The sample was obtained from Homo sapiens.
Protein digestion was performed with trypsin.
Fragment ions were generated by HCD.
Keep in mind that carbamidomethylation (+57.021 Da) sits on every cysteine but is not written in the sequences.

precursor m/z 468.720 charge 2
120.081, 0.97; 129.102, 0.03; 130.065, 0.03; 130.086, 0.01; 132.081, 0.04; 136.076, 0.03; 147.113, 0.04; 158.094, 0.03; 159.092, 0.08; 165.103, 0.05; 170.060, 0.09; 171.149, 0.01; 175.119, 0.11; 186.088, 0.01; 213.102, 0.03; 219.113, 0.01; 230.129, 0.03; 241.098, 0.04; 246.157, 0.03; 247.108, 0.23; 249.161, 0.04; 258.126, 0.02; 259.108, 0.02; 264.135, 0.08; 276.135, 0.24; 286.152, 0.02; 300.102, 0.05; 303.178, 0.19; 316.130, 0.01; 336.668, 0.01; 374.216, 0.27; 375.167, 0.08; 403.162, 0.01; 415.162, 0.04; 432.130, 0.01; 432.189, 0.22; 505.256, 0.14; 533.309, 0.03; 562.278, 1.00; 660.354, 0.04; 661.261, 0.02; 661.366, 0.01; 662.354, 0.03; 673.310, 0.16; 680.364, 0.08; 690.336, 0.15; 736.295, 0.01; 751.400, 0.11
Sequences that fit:
#1 [Acetyl]-GFQGMAGAR, 0.99
Mods: acetylation on the N-terminus | Bond coverage: 7 of 8 | Organism: Homo sapiens
What each peak is:
562.278: y6
120.081: immonium F
374.216: y4
276.135: internal FQ
247.108: b2
432.189: b4
303.178: y3
673.310: y7-NH3
690.336: y7
505.256: y5
175.119: y1
375.167: b3
415.162: b4-NH3
246.157: y2
158.094: y1-NH3
286.152: y3-NH3
186.088: internal QG
219.113: a2